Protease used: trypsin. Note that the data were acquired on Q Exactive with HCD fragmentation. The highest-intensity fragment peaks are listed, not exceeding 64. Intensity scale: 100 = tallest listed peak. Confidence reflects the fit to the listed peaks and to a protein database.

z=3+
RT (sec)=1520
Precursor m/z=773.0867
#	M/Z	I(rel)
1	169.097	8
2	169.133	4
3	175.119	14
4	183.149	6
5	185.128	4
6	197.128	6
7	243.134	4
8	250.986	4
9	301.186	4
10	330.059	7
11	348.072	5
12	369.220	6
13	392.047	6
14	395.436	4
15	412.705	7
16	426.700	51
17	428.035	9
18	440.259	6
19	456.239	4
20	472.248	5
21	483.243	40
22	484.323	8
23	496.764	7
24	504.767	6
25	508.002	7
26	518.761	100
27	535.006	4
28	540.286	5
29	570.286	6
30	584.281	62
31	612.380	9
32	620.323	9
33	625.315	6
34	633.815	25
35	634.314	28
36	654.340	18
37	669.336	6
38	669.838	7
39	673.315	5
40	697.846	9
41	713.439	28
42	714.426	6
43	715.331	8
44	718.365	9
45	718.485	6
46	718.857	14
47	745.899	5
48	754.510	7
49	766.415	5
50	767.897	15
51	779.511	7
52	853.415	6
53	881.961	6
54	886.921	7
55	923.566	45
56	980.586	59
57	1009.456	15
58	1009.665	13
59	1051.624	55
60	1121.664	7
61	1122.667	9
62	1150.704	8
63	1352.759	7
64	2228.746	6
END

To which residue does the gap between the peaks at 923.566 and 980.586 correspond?
It works out to 57.020, which fits glycine (G) (residue mass 57.021).

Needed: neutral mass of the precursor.
By the relation M = (m/z − 1.00728) × 3, M is 2316.238 Da.

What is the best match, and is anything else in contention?
SRIDGGEHLAMVAGPLTGAPLVR
Probability: 99%
Alternatives: none

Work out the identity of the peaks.
int AP at 169.097, y1 at 175.119, int LA at 185.128, b8++ at 426.700, b4 at 472.248, b9++ at 483.243, y4 at 484.323, b10++ at 518.761, b11++ at 584.281, y6 at 612.380, b12++ at 633.815, b12++ M+1 at 634.314, b13++ at 669.336, b13++ M+1 at 669.838, b14++ at 697.846, y7 at 713.439, b7 at 715.331, y9 at 923.566, y10 at 980.586, y11 at 1051.624, y12 at 1150.704, y14 at 1352.759